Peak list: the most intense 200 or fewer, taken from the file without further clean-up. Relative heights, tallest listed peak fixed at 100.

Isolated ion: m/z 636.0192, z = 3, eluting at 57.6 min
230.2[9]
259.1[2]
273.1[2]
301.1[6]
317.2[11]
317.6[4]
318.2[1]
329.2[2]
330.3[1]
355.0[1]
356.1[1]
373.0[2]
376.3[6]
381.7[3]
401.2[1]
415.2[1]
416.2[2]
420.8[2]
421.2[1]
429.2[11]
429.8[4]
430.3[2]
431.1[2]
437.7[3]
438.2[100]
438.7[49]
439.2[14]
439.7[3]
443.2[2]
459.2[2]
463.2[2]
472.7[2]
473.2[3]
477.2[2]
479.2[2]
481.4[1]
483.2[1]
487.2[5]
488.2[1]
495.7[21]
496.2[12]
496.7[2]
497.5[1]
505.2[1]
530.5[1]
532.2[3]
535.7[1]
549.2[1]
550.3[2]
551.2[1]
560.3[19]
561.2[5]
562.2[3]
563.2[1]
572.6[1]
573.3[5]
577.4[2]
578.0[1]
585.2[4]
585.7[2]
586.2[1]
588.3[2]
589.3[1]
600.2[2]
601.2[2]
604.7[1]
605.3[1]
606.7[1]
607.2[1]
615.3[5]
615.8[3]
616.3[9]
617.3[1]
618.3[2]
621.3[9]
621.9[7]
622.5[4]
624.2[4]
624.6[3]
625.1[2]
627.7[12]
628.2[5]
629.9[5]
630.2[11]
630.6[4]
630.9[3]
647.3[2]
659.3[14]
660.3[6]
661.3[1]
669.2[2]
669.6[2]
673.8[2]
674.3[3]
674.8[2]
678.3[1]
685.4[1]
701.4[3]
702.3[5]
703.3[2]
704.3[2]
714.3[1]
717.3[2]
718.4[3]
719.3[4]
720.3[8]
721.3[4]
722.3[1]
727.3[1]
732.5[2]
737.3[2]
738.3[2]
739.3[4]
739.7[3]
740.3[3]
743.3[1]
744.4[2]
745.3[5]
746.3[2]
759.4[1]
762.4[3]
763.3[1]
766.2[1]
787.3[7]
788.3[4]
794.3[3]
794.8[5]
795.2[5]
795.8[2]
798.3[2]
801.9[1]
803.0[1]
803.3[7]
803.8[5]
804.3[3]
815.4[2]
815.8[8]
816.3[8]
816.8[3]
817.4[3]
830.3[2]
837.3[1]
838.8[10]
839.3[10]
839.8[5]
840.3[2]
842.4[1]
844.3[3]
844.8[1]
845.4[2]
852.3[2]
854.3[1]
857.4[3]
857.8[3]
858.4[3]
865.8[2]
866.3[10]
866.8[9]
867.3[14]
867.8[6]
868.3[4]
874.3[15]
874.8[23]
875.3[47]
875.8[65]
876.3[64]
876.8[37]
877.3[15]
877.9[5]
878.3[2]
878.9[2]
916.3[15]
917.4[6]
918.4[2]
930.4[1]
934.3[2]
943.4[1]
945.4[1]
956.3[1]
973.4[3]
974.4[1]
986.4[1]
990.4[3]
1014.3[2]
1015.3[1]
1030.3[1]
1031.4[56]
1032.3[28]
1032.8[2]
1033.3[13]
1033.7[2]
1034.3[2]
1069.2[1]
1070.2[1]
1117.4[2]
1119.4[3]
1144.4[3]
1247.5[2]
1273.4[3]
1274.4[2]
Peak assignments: y5^2 (438.2) | b7 (1031.4) | y5 (875.3) | b7 iso1 (1032.3) | y6^2 (495.7) | b3 or y7^2 (560.3) | b6 (916.3) | b4 (659.3) | y3^2 (317.2) | b2 (429.2) | precursor-H2O^3 (630.2) | b11^2 (866.3) | y3-NH3 (616.3) | b10^2 (816.3) | b5 (787.3) | b1 (301.1) | b6 iso1 (917.4) | b4 iso1 (660.3) | b5 iso1 (788.3) | y4 (762.4) | y6 (990.4) | b8 (1144.4) | a3 (532.2) | a1 (273.1) | y4 iso1 (763.3) | y3-NH3 iso1 (617.3)
Candidate sequences: {"[TMT6plex]-AQMVQEDLEK[TMT6plex]TR": "99%"}
Modifications: a TMT 6/10/11-plex tag on the N-terminus and a TMT 6/10/11-plex tag on K10
Error: -2.0 ppm
Explained intensity: 35%
Bonds covered: 10 of 11
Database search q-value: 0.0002

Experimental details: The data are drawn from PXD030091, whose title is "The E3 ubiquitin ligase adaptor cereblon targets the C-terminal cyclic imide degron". Species in the dataset: Homo sapiens and Bos taurus. Sample conditions: strain: MM.1S; material: cells. The proteins had been digested by trypsin. Instrument: Orbitrap Fusion Lumos; fragmentation: CID. Fragment tolerance: 0.5 m/z.